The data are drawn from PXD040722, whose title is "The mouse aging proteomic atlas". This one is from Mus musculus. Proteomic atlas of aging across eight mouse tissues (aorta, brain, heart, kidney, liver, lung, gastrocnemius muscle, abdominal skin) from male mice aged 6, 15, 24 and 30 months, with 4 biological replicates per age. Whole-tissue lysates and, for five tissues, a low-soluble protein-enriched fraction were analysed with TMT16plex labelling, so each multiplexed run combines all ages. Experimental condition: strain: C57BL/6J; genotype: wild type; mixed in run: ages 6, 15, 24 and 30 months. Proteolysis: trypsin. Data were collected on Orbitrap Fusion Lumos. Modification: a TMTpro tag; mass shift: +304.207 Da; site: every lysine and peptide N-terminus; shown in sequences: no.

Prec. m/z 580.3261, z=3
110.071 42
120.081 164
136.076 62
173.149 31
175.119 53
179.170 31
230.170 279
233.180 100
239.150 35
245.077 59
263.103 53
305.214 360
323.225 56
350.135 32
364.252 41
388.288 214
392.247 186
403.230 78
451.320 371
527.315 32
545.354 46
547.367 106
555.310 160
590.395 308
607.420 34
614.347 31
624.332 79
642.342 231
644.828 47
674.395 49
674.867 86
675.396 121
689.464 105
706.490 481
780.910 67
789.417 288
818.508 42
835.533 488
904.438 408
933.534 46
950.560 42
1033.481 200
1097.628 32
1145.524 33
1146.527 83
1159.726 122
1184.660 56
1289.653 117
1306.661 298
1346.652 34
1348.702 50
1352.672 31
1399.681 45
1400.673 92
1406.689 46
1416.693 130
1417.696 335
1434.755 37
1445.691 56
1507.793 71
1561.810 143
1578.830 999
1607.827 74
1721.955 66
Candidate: SYSFDEVRK [99%]
Explained intensity: 51%
Backbone bonds with an ion: 8 of 8
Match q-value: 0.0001
Source protein: Nicotinamide phosphoribosyltransferase (Nampt, Q99KQ4)
Organism: Mus musculus
Measured neutral mass: 1737.956 Da
Order taken from the database: none
Matched peaks: 451.320 is y1; 607.420 is y2; 706.490 is y3; 835.533 is y4; 950.560 is y5; 1097.628 is y6; 1184.660 is y7; 392.247 is b1; 555.310 is b2; 642.342 is b3; 789.417 is b4; 904.438 is b5; 1033.481 is b6; 644.828 is b8++; 590.395 is y2-NH3; 689.464 is y3-NH3; 818.508 is y4-NH3; 933.534 is y5-NH3; 624.332 is b3-H2O; 364.252 is a1; 527.315 is a2; 614.347 is a3; 245.077 is internal DE; 263.103 is internal FD; 350.135 is internal SFD; 120.081 is imm F; 136.076 is imm Y; 305.214 is whole tag